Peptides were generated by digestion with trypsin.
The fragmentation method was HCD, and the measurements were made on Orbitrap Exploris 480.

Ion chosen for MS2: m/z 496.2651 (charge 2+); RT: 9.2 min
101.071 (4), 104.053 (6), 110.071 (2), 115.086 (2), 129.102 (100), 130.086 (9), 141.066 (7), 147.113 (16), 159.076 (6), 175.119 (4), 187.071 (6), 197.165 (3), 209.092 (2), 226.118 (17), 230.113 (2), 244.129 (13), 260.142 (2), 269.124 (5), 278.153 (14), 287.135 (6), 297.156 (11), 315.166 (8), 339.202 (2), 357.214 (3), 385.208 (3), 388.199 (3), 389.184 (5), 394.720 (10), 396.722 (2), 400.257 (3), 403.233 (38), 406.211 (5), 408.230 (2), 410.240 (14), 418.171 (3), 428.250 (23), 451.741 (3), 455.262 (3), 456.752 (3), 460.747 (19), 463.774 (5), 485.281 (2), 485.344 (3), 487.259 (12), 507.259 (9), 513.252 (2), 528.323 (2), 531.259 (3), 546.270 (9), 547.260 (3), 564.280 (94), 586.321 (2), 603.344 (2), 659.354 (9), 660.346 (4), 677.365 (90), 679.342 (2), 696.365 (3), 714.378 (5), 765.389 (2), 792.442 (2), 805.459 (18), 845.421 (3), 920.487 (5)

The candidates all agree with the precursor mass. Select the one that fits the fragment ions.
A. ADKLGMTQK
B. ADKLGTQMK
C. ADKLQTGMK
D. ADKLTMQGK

(B)

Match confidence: 99%
Annotated peaks: 147.113 [y1], 278.153 [y2], 406.211 [y3], 507.259 [y4], 564.280 [y5], 677.365 [y6], 805.459 [y7], 403.233 [y7 2+], 920.487 [y8], 460.747 [y8 2+], 187.071 [b2], 315.166 [b3], 428.250 [b4], 586.321 [b6], 714.378 [b7], 845.421 [b8], 129.102 [y1-H2O], 130.086 [y1-NH3], 260.142 [y2-H2O], 388.199 [y3-H2O], 389.184 [y3-NH3], 546.270 [y5-H2O], 659.354 [y6-H2O], 394.720 [y7-NH3 2+], 451.741 [y8-H2O 2+], 297.156 [b3-H2O], 410.240 [b4-H2O], 696.365 [b7-H2O], 159.076 [a2], 400.257 [a4], 487.259 [precursor-H2O 2+], 230.113 [int TQ], 244.129 [int DK], 269.124 [int GTQ-H2O], 287.135 [int GTQ], 357.214 [int DKL], 101.071 [imm. Q], 104.053 [imm. M]